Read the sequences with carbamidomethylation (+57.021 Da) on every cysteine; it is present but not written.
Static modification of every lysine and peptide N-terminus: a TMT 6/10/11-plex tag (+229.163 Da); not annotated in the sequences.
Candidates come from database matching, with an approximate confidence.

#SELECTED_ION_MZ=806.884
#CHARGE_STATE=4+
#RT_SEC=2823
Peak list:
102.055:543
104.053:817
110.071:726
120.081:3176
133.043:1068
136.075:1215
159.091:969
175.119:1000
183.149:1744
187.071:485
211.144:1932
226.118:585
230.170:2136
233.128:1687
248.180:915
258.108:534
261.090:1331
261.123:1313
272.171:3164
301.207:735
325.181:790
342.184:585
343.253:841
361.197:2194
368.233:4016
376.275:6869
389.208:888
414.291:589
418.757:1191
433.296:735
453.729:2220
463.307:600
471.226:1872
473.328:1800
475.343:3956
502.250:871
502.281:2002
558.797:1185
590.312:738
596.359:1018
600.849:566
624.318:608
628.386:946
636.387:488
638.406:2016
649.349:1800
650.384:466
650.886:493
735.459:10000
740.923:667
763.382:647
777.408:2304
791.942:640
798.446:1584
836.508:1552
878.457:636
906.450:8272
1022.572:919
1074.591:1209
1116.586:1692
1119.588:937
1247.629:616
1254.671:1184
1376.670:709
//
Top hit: GSQFQEPLMEFSGACSGCGETPYVK
How sure: 0.99
Modified residues: only the fixed ones | Formula: C134[13C]8H216N32[15N]2O45S3 | Theoretical neutral mass: 3223.5030 Da | Share of listed intensity explained: 68% | Backbone bonds with an ion: 13 of 24 | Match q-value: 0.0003 | Species: Oceanidesulfovibrio marinus | Precursor neutral mass: 3223.507 Da | Order not fixed by the main ion series: G1-Q3, P7-L8, F11-C18, G19-E20
Matched peaks:
  102.06 immonium E
  104.05 immonium M
  120.08 immonium F
  133.04 immonium C(cam)
  136.08 immonium Y
  183.15 int PL-CO
  187.07 int GE
  211.14 int PL
  230.17 whole tag
  233.13 int PY-CO
  258.11 int QE
  261.09 int ME
  261.12 int PY
  342.18 int PLM
  368.23 y4 2+
  376.28 y1
  418.76 y5 2+
  471.23 int EPLM
  475.34 y2
  502.28 b3
  638.41 y3
  649.35 b4
  735.46 y4
  777.41 b5
  836.51 y5
  878.46 a6
  906.45 b6
  1022.57 y7
  1116.59 b8
  1247.63 b9
  1376.67 b10

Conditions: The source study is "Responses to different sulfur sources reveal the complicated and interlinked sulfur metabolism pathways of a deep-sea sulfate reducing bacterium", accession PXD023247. Sample source (organism): Oceanidesulfovibrio marinus. Conditions of this sample: run type: fraction series; strain: CS1; material: cells. Protease used: trypsin. Which instrument and fragmentation? Q Exactive Plus and HCD.